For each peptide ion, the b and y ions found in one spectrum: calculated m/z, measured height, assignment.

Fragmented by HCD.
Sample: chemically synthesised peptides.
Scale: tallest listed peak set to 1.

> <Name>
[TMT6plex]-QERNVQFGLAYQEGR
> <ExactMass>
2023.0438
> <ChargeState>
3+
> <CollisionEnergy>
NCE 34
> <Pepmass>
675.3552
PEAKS
120.081, Intensität 0.17 <immonium F>
175.119, Intensität 0.29 <y1>
181.095, Intensität 0.03 <y3^2>
232.140, Intensität 1.00 <y2>
322.190, Intensität 0.25 <b3^2>
326.656, Intensität 0.03 <y5^2>
358.229, Intensität 0.12 <b1>
361.183, Intensität 0.09 <y3>
379.211, Intensität 0.25 <b4^2>
428.746, Intensität 0.11 <b5^2>
487.271, Intensität 0.14 <b2>
489.242, Intensität 0.14 <y4>
492.775, Intensität 0.39 <b6^2>
520.762, Intensität 0.01 <y9^2>
566.309, Intensität 0.15 <b7^2>
594.820, Intensität 0.38 <b8^2>
643.372, Intensität 0.06 <b3>
651.362, Intensität 0.51 <b9^2>
652.305, Intensität 0.23 <y5>
686.880, Intensität 0.72 <b10^2>
723.342, Intensität 0.33 <y6>
757.415, Intensität 0.02 <b4>
768.412, Intensität 0.20 <b11^2>
769.397, Intensität 0.14 <y13^2>
832.441, Intensität 0.15 <b12^2>
833.918, Intensität 0.05 <y14^2>
836.426, Intensität 0.08 <y7>
856.484, Intensität 0.02 <b5>
893.448, Intensität 0.26 <y8>
896.963, Intensität 0.20 <b13^2>
925.473, Intensität 0.09 <b14^2>
984.542, Intensität 0.03 <b6>
1040.516, Intensität 0.20 <y9>
1168.575, Intensität 0.05 <y10>
1188.632, Intensität 0.02 <b8>
1267.643, Intensität 0.03 <y11>
1372.753, Intensität 0.01 <b10>
1381.686, Intensität 0.02 <y12>
$$$$

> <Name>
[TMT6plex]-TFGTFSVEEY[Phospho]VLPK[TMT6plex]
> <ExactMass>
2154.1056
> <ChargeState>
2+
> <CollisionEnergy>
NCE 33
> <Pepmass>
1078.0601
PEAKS
331.218, Intensität 0.09 <b1>
376.276, Intensität 0.14 <y1>
473.328, Intensität 1.00 <y2>
478.286, Intensität 0.07 <b2>
535.308, Intensität 0.05 <b3>
586.413, Intensität 0.18 <y3>
636.355, Intensität 0.07 <b4>
685.481, Intensität 0.03 <y4>
783.424, Intensität 0.08 <b5>
870.456, Intensität 0.09 <b6>
928.511, Intensität 0.05 <y5>
969.524, Intensität 0.12 <b7>
1057.553, Intensität 0.02 <y6>
1098.567, Intensität 0.08 <b8>
1227.609, Intensität 0.06 <b9>
1285.664, Intensität 0.03 <y8>
1372.696, Intensität 0.05 <y9>
1470.639, Intensität 0.05 <b10>
1519.765, Intensität 0.02 <y10>
1569.708, Intensität 0.09 <b11>
1682.792, Intensität 0.16 <b12>
$$$$

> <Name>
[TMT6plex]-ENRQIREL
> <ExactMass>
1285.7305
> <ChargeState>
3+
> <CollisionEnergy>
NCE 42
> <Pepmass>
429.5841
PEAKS
132.102, Intensität 0.33 <y1>
315.182, Intensität 0.63 <b3^2>
359.213, Intensität 1.00 <b1>
379.211, Intensität 0.56 <b4^2>
417.246, Intensität 0.55 <y3>
435.753, Intensität 0.38 <b5^2>
464.770, Intensität 0.13 <y7^2>
473.256, Intensität 0.58 <b2>
530.330, Intensität 0.36 <y4>
629.357, Intensität 0.17 <b3>
658.388, Intensität 0.27 <y5>
$$$$

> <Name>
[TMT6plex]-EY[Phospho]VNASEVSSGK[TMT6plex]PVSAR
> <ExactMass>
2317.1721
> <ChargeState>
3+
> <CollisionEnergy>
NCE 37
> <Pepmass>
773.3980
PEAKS
175.119, Intensität 0.96 <y1>
246.156, Intensität 0.19 <y2>
333.188, Intensität 0.28 <y3>
359.213, Intensität 0.66 <b1>
432.257, Intensität 0.04 <y4>
443.787, Intensität 0.04 <y6^2>
472.298, Intensität 0.18 <y7^2>
515.814, Intensität 0.20 <y8^2>
529.309, Intensität 1.00 <y5>
559.330, Intensität 0.34 <y9^2>
602.242, Intensität 0.50 <b2>
608.864, Intensität 0.67 <y10^2>
701.311, Intensität 0.35 <b3>
716.901, Intensität 0.16 <y12^2>
752.420, Intensität 0.19 <y13^2>
809.442, Intensität 0.15 <y14^2>
815.354, Intensität 0.52 <b4>
858.976, Intensität 0.08 <y15^2>
886.391, Intensität 0.35 <b5>
895.442, Intensität 0.23 <b12^2>
943.589, Intensität 0.14 <y7>
973.423, Intensität 0.06 <b6>
980.491, Intensität 0.10 <y16^2>
1030.621, Intensität 0.19 <y8>
1037.019, Intensität 0.11 <b15^2>
1072.537, Intensität 0.33 <b16^2>
1102.466, Intensität 0.25 <b7>
1117.653, Intensität 0.36 <y9>
1201.534, Intensität 0.05 <b8>
1216.721, Intensität 0.14 <y10>
1345.764, Intensität 0.07 <y11>
1432.796, Intensität 0.06 <y12>
1503.833, Intensität 0.05 <y13>
1617.876, Intensität 0.04 <y14>
$$$$

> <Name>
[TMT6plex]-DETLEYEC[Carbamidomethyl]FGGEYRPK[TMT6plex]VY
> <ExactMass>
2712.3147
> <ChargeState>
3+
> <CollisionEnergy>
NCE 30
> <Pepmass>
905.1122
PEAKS
345.197, Intensität 0.51 <b1>
368.234, Intensität 0.05 <y4^2>
474.240, Intensität 0.33 <b2>
527.816, Intensität 1.00 <y6^2>
575.287, Intensität 0.24 <b3>
649.359, Intensität 0.16 <y9^2>
688.371, Intensität 0.31 <b4>
722.893, Intensität 0.09 <y10^2>
735.460, Intensität 0.65 <y4>
802.908, Intensität 0.51 <y11^2>
817.414, Intensität 0.82 <b5>
867.430, Intensität 0.13 <y12^2>
948.961, Intensität 0.46 <y13^2>
980.477, Intensität 0.22 <b6>
989.938, Intensität 0.32 <b14^2>
1013.483, Intensität 0.24 <y14^2>
1054.625, Intensität 0.09 <y6>
1070.025, Intensität 0.16 <y15^2>
1109.520, Intensität 0.34 <b7>
1120.548, Intensität 0.22 <y16^2>
1185.070, Intensität 0.22 <y17^2>
1269.551, Intensität 0.27 <b8>
1297.710, Intensität 0.16 <y9>
1659.705, Intensität 0.08 <b12>
$$$$

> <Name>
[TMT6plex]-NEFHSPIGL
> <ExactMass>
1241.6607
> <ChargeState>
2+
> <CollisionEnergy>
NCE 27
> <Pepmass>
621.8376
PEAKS
189.123, Intensität 0.01 <y2>
302.207, Intensität 0.03 <y3>
344.213, Intensität 0.01 <b1>
379.195, Intensität 0.08 <b4^2>
399.260, Intensität 0.76 <y4>
422.711, Intensität 0.40 <b5^2>
471.238, Intensität 0.23 <b6^2>
473.256, Intensität 0.08 <b2>
486.292, Intensität 0.24 <y5>
527.780, Intensität 1.00 <b7^2>
556.290, Intensität 0.42 <b8^2>
620.324, Intensität 0.11 <b3>
623.351, Intensität 0.03 <y6>
757.383, Intensität 0.28 <b4>
770.420, Intensität 0.02 <y7>
844.415, Intensität 0.50 <b5>
$$$$

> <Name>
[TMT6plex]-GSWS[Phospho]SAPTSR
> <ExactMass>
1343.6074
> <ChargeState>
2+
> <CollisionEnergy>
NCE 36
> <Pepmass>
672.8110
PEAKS
175.119, Intensität 1.00 <y1>
262.151, Intensität 0.14 <y2>
287.192, Intensität 0.26 <b1>
374.224, Intensität 0.34 <b2>
460.251, Intensität 0.45 <y4>
531.289, Intensität 0.15 <y5>
560.303, Intensität 0.16 <b3>
618.321, Intensität 0.31 <y6>
$$$$

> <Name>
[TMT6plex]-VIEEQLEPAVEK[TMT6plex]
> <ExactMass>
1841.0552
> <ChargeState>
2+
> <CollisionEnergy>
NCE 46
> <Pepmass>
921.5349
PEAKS
329.239, Intensität 1.00 <b1>
376.276, Intensität 0.31 <y1>
442.323, Intensität 0.39 <b2>
505.318, Intensität 0.18 <y2>
571.365, Intensität 0.42 <b3>
604.387, Intensität 0.09 <y3>
675.424, Intensität 0.04 <y4>
700.408, Intensität 0.33 <b4>
772.477, Intensität 0.16 <y5>
828.466, Intensität 0.25 <b5>
901.519, Intensität 0.01 <y6>
941.551, Intensität 0.04 <b6>
1070.593, Intensität 0.03 <b7>
$$$$

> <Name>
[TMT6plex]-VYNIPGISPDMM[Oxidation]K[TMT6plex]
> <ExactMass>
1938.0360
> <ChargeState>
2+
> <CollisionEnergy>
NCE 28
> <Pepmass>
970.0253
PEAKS
329.239, Intensität 0.20 <b1>
376.276, Intensität 0.07 <y1>
492.302, Intensität 0.13 <b2>
606.345, Intensität 0.40 <b3>
654.352, Intensität 0.20 <y3>
719.429, Intensität 1.00 <b4>
866.431, Intensität 0.13 <y5>
953.463, Intensität 0.20 <y6>
986.587, Intensität 0.13 <b7>
1073.619, Intensität 0.07 <b8>
1220.622, Intensität 0.67 <y9>
1285.699, Intensität 0.07 <b10>
$$$$

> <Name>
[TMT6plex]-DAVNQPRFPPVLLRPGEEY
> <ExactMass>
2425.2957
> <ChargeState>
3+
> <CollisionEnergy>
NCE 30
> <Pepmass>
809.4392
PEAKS
345.197, Intensität 0.53 <b1>
416.234, Intensität 0.19 <b2>
505.783, Intensität 1.00 <b7^2>
515.303, Intensität 0.39 <b3>
579.317, Intensität 0.56 <b8^2>
594.241, Intensität 0.61 <y5>
629.346, Intensität 0.23 <b4>
635.346, Intensität 0.58 <y11^2>
725.904, Intensität 0.42 <b11^2>
757.404, Intensität 0.64 <b5>
782.446, Intensität 0.70 <b12^2>
835.457, Intensität 0.30 <y14^2>
838.988, Intensität 0.38 <b13^2>
1006.042, Intensität 0.13 <y17^2>
1041.560, Intensität 0.80 <y18^2>
1172.631, Intensität 0.31 <y10>
1269.684, Intensität 0.72 <y11>
1416.752, Intensität 0.28 <y12>
$$$$

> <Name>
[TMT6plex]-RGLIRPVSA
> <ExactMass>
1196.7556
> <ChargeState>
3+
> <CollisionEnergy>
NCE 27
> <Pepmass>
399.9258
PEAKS
177.087, Intensität 1.00 <y2>
193.639, Intensität 0.33 <b1^2>
222.150, Intensität 0.17 <b2^2>
278.692, Intensität 0.08 <b3^2>
335.234, Intensität 0.17 <b4^2>
373.208, Intensität 0.10 <y4>
413.285, Intensität 0.25 <b5^2>
461.811, Intensität 0.04 <b6^2>
511.345, Intensität 0.10 <b7^2>
529.309, Intensität 0.10 <y5>
554.861, Intensität 0.06 <b8^2>
642.393, Intensität 0.08 <y6>
755.477, Intensität 0.08 <y7>
812.499, Intensität 0.08 <y8>
$$$$

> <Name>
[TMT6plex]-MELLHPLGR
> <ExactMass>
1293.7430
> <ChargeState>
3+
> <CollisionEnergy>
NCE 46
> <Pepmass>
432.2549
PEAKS
175.119, Intensität 0.18 <y1>
221.642, Intensität 0.01 <y4^2>
232.140, Intensität 0.11 <y2>
345.224, Intensität 0.14 <y3>
361.211, Intensität 0.28 <b1>
442.277, Intensität 0.31 <y4>
490.253, Intensität 1.00 <b2>
579.336, Intensität 0.02 <y5>
603.337, Intensität 0.23 <b3>
716.421, Intensität 0.02 <b4>
$$$$

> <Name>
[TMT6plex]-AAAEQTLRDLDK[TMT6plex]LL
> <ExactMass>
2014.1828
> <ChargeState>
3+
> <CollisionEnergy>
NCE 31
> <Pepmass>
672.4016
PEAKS
572.324, Intensität 0.21 <b4>
593.325, Intensität 0.14 <b9^2>
602.444, Intensität 0.50 <y3>
700.383, Intensität 0.07 <b5>
707.380, Intensität 1.00 <b11^2>
717.471, Intensität 0.07 <y4>
722.440, Intensität 0.29 <y10^2>
822.480, Intensität 0.07 <y12^2>
830.555, Intensität 0.07 <y5>
857.999, Intensität 0.14 <y13^2>
945.582, Intensität 0.07 <y6>
$$$$

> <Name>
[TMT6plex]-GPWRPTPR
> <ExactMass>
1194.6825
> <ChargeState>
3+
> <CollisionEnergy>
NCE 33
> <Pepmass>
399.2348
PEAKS
175.119, Intensität 0.24 <y1>
235.640, Intensität 0.22 <y4^2>
272.172, Intensität 0.33 <y2>
287.192, Intensität 0.31 <b1>
313.690, Intensität 0.03 <y5^2>
363.716, Intensität 0.71 <b4^2>
373.219, Intensität 0.08 <y3>
384.244, Intensität 0.12 <b2>
406.730, Intensität 0.02 <y6^2>
412.242, Intensität 0.03 <b5^2>
455.256, Intensität 0.11 <y7^2>
462.766, Intensität 0.46 <b6^2>
470.272, Intensität 1.00 <y4>
570.324, Intensität 0.22 <b3>
$$$$